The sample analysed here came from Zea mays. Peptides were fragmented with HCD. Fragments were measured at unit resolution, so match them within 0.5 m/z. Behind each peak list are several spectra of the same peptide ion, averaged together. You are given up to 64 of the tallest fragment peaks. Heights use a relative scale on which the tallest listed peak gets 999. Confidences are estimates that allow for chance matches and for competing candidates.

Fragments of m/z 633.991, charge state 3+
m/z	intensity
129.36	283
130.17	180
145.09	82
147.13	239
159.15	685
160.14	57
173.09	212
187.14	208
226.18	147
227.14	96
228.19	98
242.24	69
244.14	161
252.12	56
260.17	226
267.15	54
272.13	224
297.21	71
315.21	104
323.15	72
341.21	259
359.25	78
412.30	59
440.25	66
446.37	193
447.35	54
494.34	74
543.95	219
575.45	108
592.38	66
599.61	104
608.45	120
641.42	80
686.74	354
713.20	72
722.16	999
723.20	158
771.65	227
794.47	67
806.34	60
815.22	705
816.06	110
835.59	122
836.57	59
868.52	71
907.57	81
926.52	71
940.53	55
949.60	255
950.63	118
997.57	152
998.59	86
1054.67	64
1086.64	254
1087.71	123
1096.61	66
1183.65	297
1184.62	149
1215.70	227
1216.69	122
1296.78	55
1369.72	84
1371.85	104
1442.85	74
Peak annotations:
y1: 147.13
y2: 260.17
y3: 446.37
y4: 575.45
y6: 835.59
y7: 949.60
y8: 1086.64
y9: 1215.70
y9^2: 608.45
y11: 1371.85
y11^2: 686.74
y12: 1442.85
y12^2: 722.16
y13^2: 771.65
y14^2: 815.22
b2: 173.09
b3: 272.13
b4: 359.25
y2-18: 242.24
y10-18: 1296.78
b4-18: 341.21
b5-18: 440.25
b16-18^2: 868.52
a2: 145.09
a3: 244.14
y8^2 or y14^3: 543.95
immonium W: 159.15
y3 iso1: 447.35
y6 iso1: 836.57
y7 iso1: 950.63
y8 iso1: 1087.71
y9 iso1: 1216.69
Top candidate: DGVSVAGVEHNLFEWLK (very strong)
Elemental formula: C87H130N22O26
Share of listed intensity explained: 67%
Cleavages seen: 13 of 16